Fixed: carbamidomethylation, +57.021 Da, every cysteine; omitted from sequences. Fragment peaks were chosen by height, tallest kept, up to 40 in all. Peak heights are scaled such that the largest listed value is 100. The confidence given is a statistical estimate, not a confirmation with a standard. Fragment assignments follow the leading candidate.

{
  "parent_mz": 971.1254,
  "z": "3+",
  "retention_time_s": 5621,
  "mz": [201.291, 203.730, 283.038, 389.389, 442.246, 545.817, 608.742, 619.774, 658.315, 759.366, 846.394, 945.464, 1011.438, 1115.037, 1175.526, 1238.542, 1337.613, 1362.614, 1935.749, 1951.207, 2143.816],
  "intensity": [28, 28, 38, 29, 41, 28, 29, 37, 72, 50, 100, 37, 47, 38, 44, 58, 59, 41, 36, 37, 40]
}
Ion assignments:
619.77: b10++
658.32: y6
759.37: y7
846.39: y8
945.46: y9
1238.54: b10
1337.61: b11
1362.61: y13
Ranked matches:
1) VHEWQSQDVEVLVSTNDVSTPEGAER - 90%
Modifications: none
Precursor error: -3.0 ppm
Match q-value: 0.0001
Taxon: Sparus aurata
Observed mass: 2910.354 Da
Residues the ladder does not order: V1-E10, L12-V13, S14-D17, P21-R26

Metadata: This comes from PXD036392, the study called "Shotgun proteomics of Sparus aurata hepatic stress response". The sample derives from Sparus aurata. Conditions of this sample: material: liver; trial: overcrowding; time: 54 days. The digest was prepared with trypsin. Spectra were acquired on Q Exactive.